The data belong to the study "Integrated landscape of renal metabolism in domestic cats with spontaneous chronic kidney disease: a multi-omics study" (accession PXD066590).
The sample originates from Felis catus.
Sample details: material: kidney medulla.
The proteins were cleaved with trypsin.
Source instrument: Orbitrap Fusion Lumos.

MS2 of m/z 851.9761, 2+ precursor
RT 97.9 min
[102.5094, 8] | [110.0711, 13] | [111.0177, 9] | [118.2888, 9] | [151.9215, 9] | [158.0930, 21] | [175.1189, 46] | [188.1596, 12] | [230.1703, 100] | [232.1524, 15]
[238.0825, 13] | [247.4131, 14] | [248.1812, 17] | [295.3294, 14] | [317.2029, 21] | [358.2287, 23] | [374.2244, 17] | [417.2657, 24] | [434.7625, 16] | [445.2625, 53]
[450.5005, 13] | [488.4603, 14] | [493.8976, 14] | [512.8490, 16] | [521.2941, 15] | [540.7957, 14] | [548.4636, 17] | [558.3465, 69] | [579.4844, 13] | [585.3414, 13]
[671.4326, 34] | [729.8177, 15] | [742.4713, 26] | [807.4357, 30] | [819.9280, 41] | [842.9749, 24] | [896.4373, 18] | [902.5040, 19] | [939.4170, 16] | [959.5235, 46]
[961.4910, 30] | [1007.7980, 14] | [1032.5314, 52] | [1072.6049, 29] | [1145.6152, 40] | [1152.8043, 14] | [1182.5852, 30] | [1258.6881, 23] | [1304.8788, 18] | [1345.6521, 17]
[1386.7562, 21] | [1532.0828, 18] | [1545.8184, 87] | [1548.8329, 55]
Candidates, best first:
1. [TMT6plex]-SGALLAC[Carbamidomethyl]GIVNSGVR (prob. 99%)
Mods: a TMT 6/10/11-plex tag on the N-terminus and carbamidomethylation on C7
Elemental formula: C69[13C]4H128N21[15N]O22S
Calculated mass: 1701.9399 Da
Precursor mass error: -1.3 ppm
Intensity explained: 51%
Backbone bonds with an ion: 10 of 14
Order not shown by the fragments: V10-V14
Ions assigned:
ion	m/z
y(1)-NH3	158.0930
y(1)	175.1189
cleaved tag	230.1703
b(1)	317.2029
b(2)	374.2244
a(3)	417.2657
b(3)	445.2625
b(4)	558.3465
b(5)	671.4326
b(6)	742.4713
p-H2O(2+)	842.9749
b(7)	902.5040
b(8)	959.5235
y(9)	961.4910
y(10)	1032.5314
b(9)	1072.6049
y(11)	1145.6152
y(12)	1258.6881
y(14)	1386.7562